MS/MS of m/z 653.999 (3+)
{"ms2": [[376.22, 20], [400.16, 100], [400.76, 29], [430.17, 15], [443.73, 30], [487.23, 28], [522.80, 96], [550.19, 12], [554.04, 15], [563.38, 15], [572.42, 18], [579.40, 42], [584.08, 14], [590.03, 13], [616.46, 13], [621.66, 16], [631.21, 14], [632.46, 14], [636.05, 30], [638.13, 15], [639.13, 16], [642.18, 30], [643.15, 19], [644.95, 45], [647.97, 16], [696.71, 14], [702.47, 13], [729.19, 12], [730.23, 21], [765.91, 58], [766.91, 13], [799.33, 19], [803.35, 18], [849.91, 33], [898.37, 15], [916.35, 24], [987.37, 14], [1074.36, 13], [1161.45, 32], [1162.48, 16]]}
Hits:
1) SSSPAPEFLASSPPDNK(tmt) (99%)
Modified residues: a TMT 6/10/11-plex tag on K17; Elemental formula: C83[13C]4H135N20[15N]O30; Calculated monoisotopic mass: 1958.9788 Da; Share of listed intensity explained: 64%; From protein: FERM, ARHGEF and pleckstrin domain-containing protein 1 (FARP1, Q9Y4F1); Organism: Homo sapiens; Measured neutral mass: 1958.975 Da
Explained peaks: 376.22 -> y1, 702.47 -> y4, 799.33 -> y5, 400.16 -> y5^2+, 443.73 -> y6^2+, 487.23 -> y7^2+, 522.80 -> y8^2+, 579.40 -> y9^2+, 765.91 -> y12^2+, 849.91 -> y14^2+, 430.17 -> b5, 803.35 -> b8, 916.35 -> b9, 987.37 -> b10, 1074.36 -> b11, 1161.45 -> b12, 638.13 -> b7-H2O, 898.37 -> b9-H2O, 572.42 -> b12-H2O^2+, 647.97 -> parent-H2O^3+, 1162.48 -> b12 isotope

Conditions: Derived from Homo sapiens. The study engineers an Fc-based transport vehicle binding CD98hc (SLC3A2) to carry antibodies across the blood-brain barrier, and characterises its kinetics and biodistribution in knock-in mice and cynomolgus monkeys. These runs are TMT-multiplexed proteomics of isolated brain vessels (capillaries), likely used to profile membrane transporter targets such as CD98hc at the blood-brain barrier. The runs are two TMT sets, each split into 8 high-pH fractions. The proteins were cleaved with trypsin. Spectra were acquired by CID fragmentation; the instrument was Orbitrap Fusion. Fragment tolerance: 0.5 m/z.